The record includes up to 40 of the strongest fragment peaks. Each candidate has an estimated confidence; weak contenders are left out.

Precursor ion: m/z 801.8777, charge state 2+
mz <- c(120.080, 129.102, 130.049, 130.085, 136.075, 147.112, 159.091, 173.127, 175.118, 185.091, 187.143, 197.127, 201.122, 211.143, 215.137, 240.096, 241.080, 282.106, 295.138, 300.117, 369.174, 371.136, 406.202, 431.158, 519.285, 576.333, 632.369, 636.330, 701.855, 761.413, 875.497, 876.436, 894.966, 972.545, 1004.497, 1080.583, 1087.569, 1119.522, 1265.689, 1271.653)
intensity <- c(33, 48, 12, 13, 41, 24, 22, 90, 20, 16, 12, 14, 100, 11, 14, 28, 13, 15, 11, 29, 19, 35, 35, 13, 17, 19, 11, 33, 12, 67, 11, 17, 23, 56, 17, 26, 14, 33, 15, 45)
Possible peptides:
* [Gln->pyro-Glu]-QQMLDQDELLGSSR (almost certain)
Monoisotopic mass: 1601.7355 Da
Intensity explained: 26%
Bond coverage: 10 of 13
Protein: Kinesin-like protein (KIF5B, A0A671WMP3)
Protein positions: 449-462
Species: Sparus aurata
Observed mass: 1601.741 Da
What each peak is:
175.12 → y(1)
406.20 → y(4)
519.29 → y(5)
632.37 → y(6)
761.41 → y(7)
876.44 → y(8)
1004.50 → y(9)
1119.52 → y(10)
240.10 → b(2)
371.14 → b(3)
Likely also present: TVMPSDPLWSTLQK (2+, m/z 801.91): y(1) 147.11, b(2) 201.12, y(5) 576.33, y(7) 875.50, y(8) 972.55, y(9) 1087.57, y(11) 1271.65

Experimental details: Source organism: Sparus aurata. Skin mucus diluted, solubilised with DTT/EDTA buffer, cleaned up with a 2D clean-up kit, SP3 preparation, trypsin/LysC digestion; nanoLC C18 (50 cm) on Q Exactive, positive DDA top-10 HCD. Conditions of this sample: material: skin mucus; treatment: repeated net-handling. The proteins were cleaved with trypsin. Analysis was carried out on Q Exactive.